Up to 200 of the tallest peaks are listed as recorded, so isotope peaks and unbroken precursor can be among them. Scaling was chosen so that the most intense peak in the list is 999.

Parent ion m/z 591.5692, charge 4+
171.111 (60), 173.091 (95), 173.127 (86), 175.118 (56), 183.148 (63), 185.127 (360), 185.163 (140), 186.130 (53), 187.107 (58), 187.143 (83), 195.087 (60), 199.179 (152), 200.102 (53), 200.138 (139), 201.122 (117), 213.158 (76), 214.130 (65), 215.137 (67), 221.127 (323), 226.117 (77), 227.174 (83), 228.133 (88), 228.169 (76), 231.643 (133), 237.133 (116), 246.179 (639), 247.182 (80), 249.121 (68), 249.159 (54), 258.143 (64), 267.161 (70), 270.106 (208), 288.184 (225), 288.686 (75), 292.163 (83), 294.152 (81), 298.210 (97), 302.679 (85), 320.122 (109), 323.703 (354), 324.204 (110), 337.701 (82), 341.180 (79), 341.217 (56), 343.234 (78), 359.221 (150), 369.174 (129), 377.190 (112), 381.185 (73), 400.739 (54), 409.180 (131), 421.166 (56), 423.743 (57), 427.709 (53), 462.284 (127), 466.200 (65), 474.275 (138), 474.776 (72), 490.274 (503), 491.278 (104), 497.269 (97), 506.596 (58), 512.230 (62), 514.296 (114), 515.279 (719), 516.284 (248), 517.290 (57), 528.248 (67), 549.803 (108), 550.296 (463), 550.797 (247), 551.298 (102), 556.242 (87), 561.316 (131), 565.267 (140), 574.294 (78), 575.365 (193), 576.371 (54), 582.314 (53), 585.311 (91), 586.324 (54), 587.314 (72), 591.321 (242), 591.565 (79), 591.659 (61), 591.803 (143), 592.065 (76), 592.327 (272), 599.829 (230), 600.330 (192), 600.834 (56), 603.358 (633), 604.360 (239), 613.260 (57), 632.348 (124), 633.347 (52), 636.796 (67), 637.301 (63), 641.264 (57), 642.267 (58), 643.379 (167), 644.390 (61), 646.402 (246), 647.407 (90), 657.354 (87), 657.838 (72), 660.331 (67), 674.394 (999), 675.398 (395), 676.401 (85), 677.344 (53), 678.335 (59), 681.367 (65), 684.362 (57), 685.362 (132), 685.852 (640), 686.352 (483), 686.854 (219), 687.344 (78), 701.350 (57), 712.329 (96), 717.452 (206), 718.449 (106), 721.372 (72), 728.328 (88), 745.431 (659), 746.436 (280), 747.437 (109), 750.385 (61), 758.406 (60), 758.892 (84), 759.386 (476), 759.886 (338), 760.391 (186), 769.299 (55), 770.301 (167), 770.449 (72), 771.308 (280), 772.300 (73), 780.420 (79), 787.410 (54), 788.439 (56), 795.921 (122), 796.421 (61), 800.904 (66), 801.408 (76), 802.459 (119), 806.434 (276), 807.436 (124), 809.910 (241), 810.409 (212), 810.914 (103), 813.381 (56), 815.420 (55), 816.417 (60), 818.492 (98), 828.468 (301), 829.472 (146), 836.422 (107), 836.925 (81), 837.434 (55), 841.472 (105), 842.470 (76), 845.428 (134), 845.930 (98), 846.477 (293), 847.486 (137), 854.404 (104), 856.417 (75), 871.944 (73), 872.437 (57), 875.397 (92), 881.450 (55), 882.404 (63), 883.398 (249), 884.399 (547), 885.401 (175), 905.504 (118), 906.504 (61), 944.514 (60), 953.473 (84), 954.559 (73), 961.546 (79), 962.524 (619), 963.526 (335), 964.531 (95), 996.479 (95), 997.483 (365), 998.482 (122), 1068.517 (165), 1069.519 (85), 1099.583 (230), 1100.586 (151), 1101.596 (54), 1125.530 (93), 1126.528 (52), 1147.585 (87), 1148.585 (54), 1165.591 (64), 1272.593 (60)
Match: GRYLLAATFGN(+0.98)VHGVYKPGN(+0.98)VK (90%)
Calculated monoisotopic mass: 2362.2434 Da; Error: +1.8 ppm; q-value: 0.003; Precursor neutral mass: 2362.248 Da
Peak identities: internal AT = 173.091, internal LA = 185.127, internal LA+i = 186.130, internal HG = 195.087, internal LL-CO = 199.179, b2 = 214.130, internal TF-CO = 221.127, internal LL = 227.174, y2-H2O = 228.169, internal VH = 237.133, y2 = 246.179, y2+i = 247.182, internal TF = 249.121, y5(2+) = 258.143, internal PGN(+0.98) = 270.106, internal YK = 292.163, internal VHG = 294.152, internal LLA = 298.210, internal FGN(+0.98) = 320.122, b6(2+) = 337.701, internal PGN(+0.98)V = 369.174, b3 = 377.190, internal GN(+0.98)VH = 409.180, internal TFGN(+0.98) = 421.166, b8(2+) = 423.743, b4 = 490.274, b4+i = 491.278, y14(3+) = 506.596, y5 = 515.279, y5+i = 516.284, y5+2i = 517.290, y10(2+) = 550.296, y10(2+)+i = 550.797, y10(2+)+2i = 551.298, b16(3+) = 574.294, a5 = 575.365, a5+i = 576.371, parent-NH3(4+) = 587.314, parent(4+) = 591.565, y11(2+) = 599.829, y11(2+)+i = 600.330, y11(2+)+2i = 600.834, b5 = 603.358, b5+i = 604.360, y6 = 643.379, a6 = 646.402, a6+i = 647.407, b6 = 674.394, b6+i = 675.398, b6+2i = 676.401, y13-NH3(2+) = 677.344, y13(2+) = 685.852, y13(2+)+i = 686.352, y13(2+)+2i = 686.854, b7 = 745.431, b7+i = 746.436, b7+2i = 747.437, y14(2+) = 759.386, y14(2+)+i = 759.886, y14(2+)+2i = 760.391, y15-H2O(2+) = 800.904, y15-H2O(2+)+i = 801.408, y7 = 806.434, y7+i = 807.436, y15(2+) = 809.910, y15(2+)+i = 810.409, y15(2+)+2i = 810.914, b8-H2O = 828.468, b8-H2O+i = 829.472, y16-H2O(2+) = 836.422, y16-H2O(2+)+i = 836.925, y16-H2O(2+)+2i = 837.434, y16(2+) = 845.428, y16(2+)+i = 845.930, b8 = 846.477, b8+i = 847.486, y17-H2O(2+) = 871.944, y8 = 905.504, y8+i = 906.504, y9 = 962.524, y9+i = 963.526, y9+2i = 964.531, y10 = 1099.583, y10+i = 1100.586, y10+2i = 1101.596, b11-H2O = 1147.585, b11-H2O+i = 1148.585, b11 = 1165.591

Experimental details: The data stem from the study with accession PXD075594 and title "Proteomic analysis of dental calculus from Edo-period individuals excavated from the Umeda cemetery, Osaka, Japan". The sample: organism: Homo sapiens; material: dental calculus (archaeological). Protein cleavage by trypsin. The spectra come from Q Exactive Plus, and fragmentation was by HCD.